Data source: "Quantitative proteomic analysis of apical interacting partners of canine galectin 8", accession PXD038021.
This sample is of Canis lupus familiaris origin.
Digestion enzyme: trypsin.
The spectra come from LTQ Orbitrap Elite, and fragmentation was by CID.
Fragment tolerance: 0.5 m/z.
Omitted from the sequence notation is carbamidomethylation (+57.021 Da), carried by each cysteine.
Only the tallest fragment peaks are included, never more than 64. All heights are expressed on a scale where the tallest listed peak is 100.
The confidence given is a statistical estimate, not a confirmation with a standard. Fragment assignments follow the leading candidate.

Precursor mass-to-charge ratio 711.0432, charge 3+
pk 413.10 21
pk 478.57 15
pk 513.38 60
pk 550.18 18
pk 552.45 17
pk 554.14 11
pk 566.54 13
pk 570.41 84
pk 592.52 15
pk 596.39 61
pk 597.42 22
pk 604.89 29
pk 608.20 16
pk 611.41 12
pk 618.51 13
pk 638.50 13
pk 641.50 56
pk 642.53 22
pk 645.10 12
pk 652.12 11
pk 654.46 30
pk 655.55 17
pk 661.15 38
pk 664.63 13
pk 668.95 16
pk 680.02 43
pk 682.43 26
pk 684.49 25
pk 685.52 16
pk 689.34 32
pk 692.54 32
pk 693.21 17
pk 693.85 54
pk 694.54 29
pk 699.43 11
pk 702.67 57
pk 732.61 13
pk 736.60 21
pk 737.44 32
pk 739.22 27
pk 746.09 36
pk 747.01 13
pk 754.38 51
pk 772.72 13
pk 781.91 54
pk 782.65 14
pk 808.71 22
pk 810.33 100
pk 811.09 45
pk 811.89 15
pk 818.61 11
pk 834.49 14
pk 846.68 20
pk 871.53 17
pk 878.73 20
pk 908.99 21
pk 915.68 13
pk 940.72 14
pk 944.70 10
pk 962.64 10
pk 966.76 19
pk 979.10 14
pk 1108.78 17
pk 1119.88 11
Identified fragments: 513.38 -> y5; 570.41 -> y6; 641.50 -> y7; 596.39 -> y13^2; 739.22 -> y16^2; 782.65 -> y17^2; 846.68 -> y19^2; 746.09 -> b17^2; 781.91 -> b18^2; 810.33 -> b19^2; 979.10 -> b23^2; 550.18 -> b7-H2O; 661.15 -> y14^2 or b15^2; 689.34 -> y15^2 or b16^2; 754.38 -> y8 or b9; 642.53 -> y7 M+1
Proposed peptide: GLP(+15.99)GVAGSVGEP(+15.99)GPLGIAGPP(+15.99)GAR
Confidence: very low, 35%
Close rivals: something unlisted, moderate, 65%
Measured neutral mass: 2130.108 Da